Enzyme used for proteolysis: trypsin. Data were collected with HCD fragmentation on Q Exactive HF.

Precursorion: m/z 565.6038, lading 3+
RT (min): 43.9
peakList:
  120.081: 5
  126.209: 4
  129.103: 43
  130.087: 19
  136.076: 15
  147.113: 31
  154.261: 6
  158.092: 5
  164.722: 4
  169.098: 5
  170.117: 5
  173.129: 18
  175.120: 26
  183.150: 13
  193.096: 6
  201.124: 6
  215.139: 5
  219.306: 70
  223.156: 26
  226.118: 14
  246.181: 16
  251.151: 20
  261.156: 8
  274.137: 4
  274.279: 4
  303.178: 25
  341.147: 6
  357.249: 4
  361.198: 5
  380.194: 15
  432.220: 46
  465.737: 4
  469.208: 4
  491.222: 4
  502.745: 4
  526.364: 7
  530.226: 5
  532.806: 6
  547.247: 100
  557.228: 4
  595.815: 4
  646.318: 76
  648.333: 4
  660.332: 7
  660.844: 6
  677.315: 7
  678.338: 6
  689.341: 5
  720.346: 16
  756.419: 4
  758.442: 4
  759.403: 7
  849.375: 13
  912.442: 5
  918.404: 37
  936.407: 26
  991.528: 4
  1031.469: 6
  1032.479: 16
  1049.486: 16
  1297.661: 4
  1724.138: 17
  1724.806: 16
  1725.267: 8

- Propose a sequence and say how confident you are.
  {"LEHPGGEESLVDEAGR": "confident"}

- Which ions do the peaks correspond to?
  158.092 -> y1-NH3; 173.129 -> int(SL-CO); 175.120 -> y1; 201.124 -> int(SL); 215.139 -> a2; 303.178 -> y3; 341.147 -> int(PGGE); 380.194 -> b3; 432.220 -> y4; 530.226 -> y5-NH3; 547.247 -> y5; 646.318 -> y6; 759.403 -> y7; 849.375 -> b8; 918.404 -> b9-H2O; 936.407 -> b9; 1049.486 -> b10

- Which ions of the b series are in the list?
  b3, b8, b9 and b10.

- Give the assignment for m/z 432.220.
  Peak m/z 432.220 -> y4: the last 4 residues (EAGR), charge 1+.

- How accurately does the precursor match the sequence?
  Calculation gives m/z 565.6042, hence an error of -0.7 ppm.